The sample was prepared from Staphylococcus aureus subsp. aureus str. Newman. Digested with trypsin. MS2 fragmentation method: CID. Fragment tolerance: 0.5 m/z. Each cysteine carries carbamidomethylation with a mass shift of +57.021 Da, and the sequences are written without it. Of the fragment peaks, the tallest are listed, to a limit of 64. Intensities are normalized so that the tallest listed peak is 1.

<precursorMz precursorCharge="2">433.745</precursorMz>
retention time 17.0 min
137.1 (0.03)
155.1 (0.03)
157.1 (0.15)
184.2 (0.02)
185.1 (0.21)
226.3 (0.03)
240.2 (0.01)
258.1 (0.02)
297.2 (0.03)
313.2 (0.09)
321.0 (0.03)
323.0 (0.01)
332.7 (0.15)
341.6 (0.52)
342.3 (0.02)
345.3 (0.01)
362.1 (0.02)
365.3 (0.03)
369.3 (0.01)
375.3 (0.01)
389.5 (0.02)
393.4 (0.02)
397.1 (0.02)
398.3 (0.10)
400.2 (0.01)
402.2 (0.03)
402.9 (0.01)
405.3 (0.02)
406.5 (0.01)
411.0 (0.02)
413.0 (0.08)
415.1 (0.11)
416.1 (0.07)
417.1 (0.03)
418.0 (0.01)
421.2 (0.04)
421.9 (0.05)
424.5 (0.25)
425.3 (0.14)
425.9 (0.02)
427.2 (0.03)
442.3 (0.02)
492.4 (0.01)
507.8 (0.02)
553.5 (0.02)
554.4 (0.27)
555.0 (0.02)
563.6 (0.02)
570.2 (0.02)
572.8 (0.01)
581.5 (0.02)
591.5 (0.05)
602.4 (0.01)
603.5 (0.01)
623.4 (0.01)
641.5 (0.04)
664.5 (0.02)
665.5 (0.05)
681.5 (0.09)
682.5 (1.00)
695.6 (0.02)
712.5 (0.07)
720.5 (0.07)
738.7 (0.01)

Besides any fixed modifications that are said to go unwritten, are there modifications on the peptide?
Yes. The peptide carries the following: a heavy SILAC label on K8.

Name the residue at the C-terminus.
That is lysine (K).

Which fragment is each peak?
155.1 → y1
226.3 → y2
297.2 → y3
554.4 → y5
682.5 → y6
341.6 → y6²⁺
398.3 → y7²⁺
185.1 → b2
313.2 → b3
641.5 → b6
712.5 → b7
137.1 → y1-H2O
664.5 → y6-H2O
665.5 → y6-NH3
332.7 → y6-H2O²⁺
157.1 → a2

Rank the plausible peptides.
AIQEQAAK(+8.01)
Confidence in the match: near certain, 99%

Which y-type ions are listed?
y1, y2, y3, y5, y6 and y7.

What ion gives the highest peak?
The peak at m/z 682.5 is assigned to y6, which represents the last 6 residues (QEQAAK), charge 1+.

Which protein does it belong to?
Glutamate-1-semialdehyde 2,1-aminomutase 2 (hemL2, A6QI46), residues 77 to 84.